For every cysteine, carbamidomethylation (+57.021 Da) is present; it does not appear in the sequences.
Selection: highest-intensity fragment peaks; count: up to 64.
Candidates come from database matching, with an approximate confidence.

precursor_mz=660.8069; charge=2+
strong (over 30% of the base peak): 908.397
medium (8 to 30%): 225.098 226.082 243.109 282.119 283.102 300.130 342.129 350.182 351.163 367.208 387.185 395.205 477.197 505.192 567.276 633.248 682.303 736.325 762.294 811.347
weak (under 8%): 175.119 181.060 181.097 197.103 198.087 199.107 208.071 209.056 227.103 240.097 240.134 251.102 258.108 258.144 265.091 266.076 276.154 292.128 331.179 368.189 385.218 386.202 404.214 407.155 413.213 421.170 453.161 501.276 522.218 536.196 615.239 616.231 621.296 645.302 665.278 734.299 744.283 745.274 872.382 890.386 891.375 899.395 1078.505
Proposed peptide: QNGLPEDYQEK
Conf.: high, 99%
Modifications: none; Calculated mass: 1319.5994 Da; Cleavages seen: 8 of 10; Precursor neutral mass: 1319.599 Da
What each peak is: y7+ 908.397, internal-PED 342.129, y5+ 682.303, y4+ 567.276, b3+ 300.130, b2-NH3+ 226.082, b3-H2O+ 282.119, b3-NH3+ 283.102, internal-PEDYQ 633.248, b4-H2O+ 395.205, internal-PEDYQE 762.294, b7-H2O+ 736.325, b2+ 243.109, y6+ 811.347, y3-NH3+ 387.185, internal-PEDY 505.192, b2-H2O+ 225.098, y3-H2O+ 386.202, y2-H2O+ 258.144, internal-PE 227.103, y2+ 276.154, internal-YQ 292.128, y3+ 404.214, internal-PE-CO 199.107, y7-H2O+ 890.386, y9+ 1078.505, internal-DYQ 407.155, y7-NH3+ 891.375, b8-H2O+ 899.395, b6-H2O+ 621.296, internal-QE 258.108, internal-YQE 421.170, internal-EDYQ 536.196, a4+ 385.218, y5-NH3+ 665.278, b4+ 413.213, internal-QE-H2O 240.097

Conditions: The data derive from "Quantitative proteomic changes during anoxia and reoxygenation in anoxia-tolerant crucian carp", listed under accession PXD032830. Tissue lysis, acetone precipitation, reduction and alkylation, trypsin digestion, ZipTip C18 cleanup; nano-LC on a 50 cm PepMap C18 column with a Q Exactive, data-dependent top-10 HCD, label-free quantification. Experimental condition: organism: Carassius carassius. Peptides were generated by digestion with trypsin. These spectra were measured on Q Exactive.